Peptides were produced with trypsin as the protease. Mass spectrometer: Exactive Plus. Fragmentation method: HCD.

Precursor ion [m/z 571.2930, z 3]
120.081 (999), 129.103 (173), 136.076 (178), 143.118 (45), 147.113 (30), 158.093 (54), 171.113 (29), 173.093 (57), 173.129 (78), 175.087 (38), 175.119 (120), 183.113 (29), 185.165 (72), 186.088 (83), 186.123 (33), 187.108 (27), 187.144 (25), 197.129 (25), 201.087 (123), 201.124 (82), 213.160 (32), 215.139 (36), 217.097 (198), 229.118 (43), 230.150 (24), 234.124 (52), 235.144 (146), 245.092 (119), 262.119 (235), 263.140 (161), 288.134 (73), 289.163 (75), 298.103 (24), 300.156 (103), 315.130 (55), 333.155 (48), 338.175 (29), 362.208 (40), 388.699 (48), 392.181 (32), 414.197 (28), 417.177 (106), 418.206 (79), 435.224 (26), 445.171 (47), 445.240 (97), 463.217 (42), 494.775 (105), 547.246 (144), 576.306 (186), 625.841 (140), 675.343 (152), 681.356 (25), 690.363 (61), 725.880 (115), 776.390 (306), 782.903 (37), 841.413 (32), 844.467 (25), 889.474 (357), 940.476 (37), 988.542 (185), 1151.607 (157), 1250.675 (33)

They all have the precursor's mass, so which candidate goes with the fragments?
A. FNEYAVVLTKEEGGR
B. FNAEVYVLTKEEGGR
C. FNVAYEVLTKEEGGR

B, FNAEVYVLTKEEGGR. Compare the matched b and y ions: 15 for A, 21 for B and 15 for C.

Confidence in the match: very strong, 99%
What each peak is: 120.081 (immonium F) | 136.076 (immonium Y) | 158.093 (y1-NH3) | 173.093 (internal AE-CO) | 175.119 (y1) | 185.165 (internal VL-CO) | 186.088 (internal NA) | 187.144 (internal LT-CO) | 197.129 (internal LT-H2O) | 201.087 (internal AE) | 201.124 (internal EV-CO) | 213.160 (internal VL) | 215.139 (internal LT) | 229.118 (internal EV) | 230.150 (internal TK) | 234.124 (a2) | 235.144 (internal VY-CO) | 245.092 (b2-NH3) | 262.119 (b2) | 263.140 (internal VY) | 289.163 (y3) | 300.156 (internal AEV) | 315.130 (internal NAE) | 333.155 (b3) | 338.175 (y6 2+) | 362.208 (internal VYV) | 388.699 (y7 2+) | 392.181 (internal EVY) | 414.197 (internal NAEV) | 418.206 (y4) | 445.171 (b4-NH3) | 445.240 (y8 2+) | 463.217 (internal AEVY) | 494.775 (y9 2+) | 547.246 (y5) | 576.306 (y10 2+) | 625.841 (y11 2+) | 675.343 (y6) | 681.356 (y12-H2O 2+) | 690.363 (y12 2+) | 725.880 (y13 2+) | 776.390 (y7) | 782.903 (y14 2+) | 889.474 (y8) | 988.542 (y9) | 1151.607 (y10) | 1250.675 (y11)